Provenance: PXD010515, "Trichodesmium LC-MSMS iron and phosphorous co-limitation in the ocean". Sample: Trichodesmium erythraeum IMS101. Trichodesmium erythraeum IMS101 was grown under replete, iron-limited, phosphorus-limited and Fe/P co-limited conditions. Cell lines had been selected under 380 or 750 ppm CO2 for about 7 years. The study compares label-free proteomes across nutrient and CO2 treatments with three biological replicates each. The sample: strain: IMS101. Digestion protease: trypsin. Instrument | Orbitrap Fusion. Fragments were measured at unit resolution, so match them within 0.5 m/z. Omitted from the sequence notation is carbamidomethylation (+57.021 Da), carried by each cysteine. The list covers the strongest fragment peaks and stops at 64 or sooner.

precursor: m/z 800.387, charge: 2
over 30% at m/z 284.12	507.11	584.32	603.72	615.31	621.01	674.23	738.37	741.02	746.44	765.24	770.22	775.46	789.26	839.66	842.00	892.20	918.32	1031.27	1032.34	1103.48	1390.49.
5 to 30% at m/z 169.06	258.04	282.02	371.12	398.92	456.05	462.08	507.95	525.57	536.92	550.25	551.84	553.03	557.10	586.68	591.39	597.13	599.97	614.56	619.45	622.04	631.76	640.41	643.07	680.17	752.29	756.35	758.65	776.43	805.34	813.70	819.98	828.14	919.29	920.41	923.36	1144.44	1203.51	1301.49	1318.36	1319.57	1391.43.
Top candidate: IPADTAIEDCPIER (prob. 99%)
Share of listed intensity explained: 19%; Taxon: Trichodesmium erythraeum; Precursor neutral mass: 1598.759 Da
Peak assignments: 674.23 [y5] | 918.32 [y7] | 1031.27 [y8] | 1032.34 [y8 isotope] | 789.26 [y6] | 1203.51 [y10] | 1318.36 [y11] | 282.02 [b3] | 919.29 [y7 isotope] | 551.84 [y9++] | 1301.49 [y11-NH3]